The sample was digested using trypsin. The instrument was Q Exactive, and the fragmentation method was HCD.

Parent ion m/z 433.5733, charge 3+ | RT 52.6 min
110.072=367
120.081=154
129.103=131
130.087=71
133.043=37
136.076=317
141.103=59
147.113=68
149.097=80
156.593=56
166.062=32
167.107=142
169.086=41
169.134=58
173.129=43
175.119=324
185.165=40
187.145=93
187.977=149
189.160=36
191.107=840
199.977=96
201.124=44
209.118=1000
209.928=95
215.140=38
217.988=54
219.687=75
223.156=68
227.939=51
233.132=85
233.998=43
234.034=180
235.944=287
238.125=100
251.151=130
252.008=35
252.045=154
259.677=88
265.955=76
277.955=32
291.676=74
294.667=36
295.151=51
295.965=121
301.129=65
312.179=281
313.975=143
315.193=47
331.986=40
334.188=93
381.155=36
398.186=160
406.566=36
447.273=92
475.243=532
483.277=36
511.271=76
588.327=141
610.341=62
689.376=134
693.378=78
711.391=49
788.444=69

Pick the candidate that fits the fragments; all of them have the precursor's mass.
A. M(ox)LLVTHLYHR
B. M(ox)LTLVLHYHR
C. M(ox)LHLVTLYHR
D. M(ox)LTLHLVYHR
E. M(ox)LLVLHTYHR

C
Matched b and y fragment ions: 8 for A, 5 for B, 13 for C, 5 for D and 5 for E.

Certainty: 0.99
What each peak is:
  110.072 immonium H
  136.076 immonium Y
  156.593 y(2)++
  175.119 y(1)
  233.132 a(2)
  238.125 y(3)++
  294.667 y(4)++
  295.151 y(2)-NH3
  312.179 y(2)
  334.188 b(3)-CH4SO
  398.186 b(3)
  447.273 b(4)-CH4SO
  475.243 y(3)
  483.277 a(4)
  511.271 b(4)
  588.327 y(4)
  610.341 b(5)
  689.376 y(5)
  693.378 b(6)-H2O
  711.391 b(6)
  788.444 y(6)